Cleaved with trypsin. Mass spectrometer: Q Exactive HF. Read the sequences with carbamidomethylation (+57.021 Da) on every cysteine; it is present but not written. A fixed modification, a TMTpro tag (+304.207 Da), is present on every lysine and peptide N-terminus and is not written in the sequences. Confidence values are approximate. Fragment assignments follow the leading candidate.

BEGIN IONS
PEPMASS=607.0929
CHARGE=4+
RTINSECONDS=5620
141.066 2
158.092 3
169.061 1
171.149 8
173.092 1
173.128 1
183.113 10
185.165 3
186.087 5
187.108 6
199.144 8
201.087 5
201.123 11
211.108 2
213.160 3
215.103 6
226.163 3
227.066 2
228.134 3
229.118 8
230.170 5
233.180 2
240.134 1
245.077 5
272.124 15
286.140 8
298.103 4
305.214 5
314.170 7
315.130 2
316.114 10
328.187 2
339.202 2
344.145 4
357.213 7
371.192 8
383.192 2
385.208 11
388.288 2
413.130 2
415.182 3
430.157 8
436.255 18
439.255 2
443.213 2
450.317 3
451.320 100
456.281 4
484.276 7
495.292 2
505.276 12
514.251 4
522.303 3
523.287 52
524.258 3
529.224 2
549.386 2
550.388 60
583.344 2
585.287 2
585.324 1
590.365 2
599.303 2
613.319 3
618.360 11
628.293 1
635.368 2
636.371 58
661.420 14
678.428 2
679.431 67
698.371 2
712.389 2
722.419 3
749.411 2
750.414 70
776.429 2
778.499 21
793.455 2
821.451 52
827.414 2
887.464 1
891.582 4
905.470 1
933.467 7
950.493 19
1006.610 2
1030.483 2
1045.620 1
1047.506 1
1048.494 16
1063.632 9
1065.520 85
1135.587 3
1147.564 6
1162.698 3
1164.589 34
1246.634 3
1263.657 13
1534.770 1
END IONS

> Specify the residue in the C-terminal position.
K, lysine.

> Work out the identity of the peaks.
451.320	y1 +K
226.163	y1++
550.388	y2 +V
679.431	y3 +E
778.499	y4 +V
891.582	y5 +L
1006.610	y6 +D
1063.632	y7 +G
1162.698	y8 +V
436.255	b1 +M
523.287	b2 +S
636.371	b3 +I
750.414	b4 +N
821.451	b5 +A
950.493	b6 +E
1065.520	b7 +D
1164.589	b8 +V
1263.657	b9 +V
1534.770	b12 +VGD
661.420	y3-H2O
1045.620	y7-H2O
505.276	b2-H2O
618.360	b3-H2O
933.467	b6-NH3
1047.506	b7-H2O
1048.494	b7-NH3
1147.564	b8-NH3
1246.634	b9-NH3
495.292	a2
722.419	a4
793.455	a5
158.092	NA-CO internal
171.149	VV-CO internal
173.092	AE-CO internal
173.128	SI-CO internal
183.113	SI-H2O internal
185.165	LV-CO internal
186.087	NA internal
187.108	DV-CO internal
199.144	VV internal
201.087	AE internal
201.123	SI internal
213.160	LV internal
215.103	DV internal
227.066	ED-H2O internal
228.134	IN internal
229.118	DL internal
245.077	ED internal
272.124	VGD internal
286.140	GDL internal
298.103	AED-H2O internal
314.170	DVV internal
315.130	NAE internal
316.114	AED internal
328.187	DLV internal
344.145	EDV internal
371.192	VVGD internal
385.208	VGDL internal
415.182	AEDV internal
430.157	NAED internal
443.213	EDVV internal
305.214	cleaved tag

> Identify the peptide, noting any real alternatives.
MSINAEDVVVGDLVEVK
P(correct): 0.99

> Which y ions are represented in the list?
y1, y2, y3, y4, y5, y6, y7 and y8.

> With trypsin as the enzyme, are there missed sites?
None were missed.

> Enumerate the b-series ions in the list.
b1, b2, b3, b4, b5, b6, b7, b8, b9 and b12.

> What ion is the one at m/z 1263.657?
m/z 1263.657 is identified as b9, representing the first 9 residues (MSINAEDVV), charge 1+.